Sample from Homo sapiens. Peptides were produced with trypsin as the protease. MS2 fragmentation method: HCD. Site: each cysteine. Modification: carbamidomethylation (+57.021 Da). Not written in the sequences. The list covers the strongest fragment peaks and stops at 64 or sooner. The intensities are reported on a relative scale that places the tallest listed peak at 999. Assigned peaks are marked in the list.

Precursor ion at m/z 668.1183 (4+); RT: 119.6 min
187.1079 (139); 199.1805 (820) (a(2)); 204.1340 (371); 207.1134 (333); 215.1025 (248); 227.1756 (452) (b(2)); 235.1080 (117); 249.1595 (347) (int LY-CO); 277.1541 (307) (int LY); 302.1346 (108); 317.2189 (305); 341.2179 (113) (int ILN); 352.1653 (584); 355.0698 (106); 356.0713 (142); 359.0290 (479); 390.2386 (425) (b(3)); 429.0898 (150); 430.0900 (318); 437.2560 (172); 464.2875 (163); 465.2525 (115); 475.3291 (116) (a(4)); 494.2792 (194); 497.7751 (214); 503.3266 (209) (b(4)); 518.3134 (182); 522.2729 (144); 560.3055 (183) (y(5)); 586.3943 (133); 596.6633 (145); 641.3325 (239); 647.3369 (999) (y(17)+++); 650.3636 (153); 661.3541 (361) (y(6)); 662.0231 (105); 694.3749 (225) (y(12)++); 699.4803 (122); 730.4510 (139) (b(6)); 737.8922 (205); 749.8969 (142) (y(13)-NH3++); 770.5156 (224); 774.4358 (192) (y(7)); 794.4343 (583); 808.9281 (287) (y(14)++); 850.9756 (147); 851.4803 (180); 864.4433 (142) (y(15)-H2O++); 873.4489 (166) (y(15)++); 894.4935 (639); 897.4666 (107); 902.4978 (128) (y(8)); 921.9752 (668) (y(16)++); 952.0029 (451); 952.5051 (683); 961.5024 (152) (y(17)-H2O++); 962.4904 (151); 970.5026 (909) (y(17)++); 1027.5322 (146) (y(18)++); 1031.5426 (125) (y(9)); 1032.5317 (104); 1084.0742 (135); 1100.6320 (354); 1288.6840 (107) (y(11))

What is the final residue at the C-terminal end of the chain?
Lysine, i.e. K.

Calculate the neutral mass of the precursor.
Taking the proton mass 1.00728 off the m/z and then multiplying by 4 gives 2668.444 Da.

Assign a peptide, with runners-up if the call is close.
LLYILNPPETQVEKEQITGQIDK [99%]

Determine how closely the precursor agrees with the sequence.
Compared with the calculated m/z (668.1154), the error amounts to +4.4 ppm.

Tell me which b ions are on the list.
b2, b3, b4 and b6.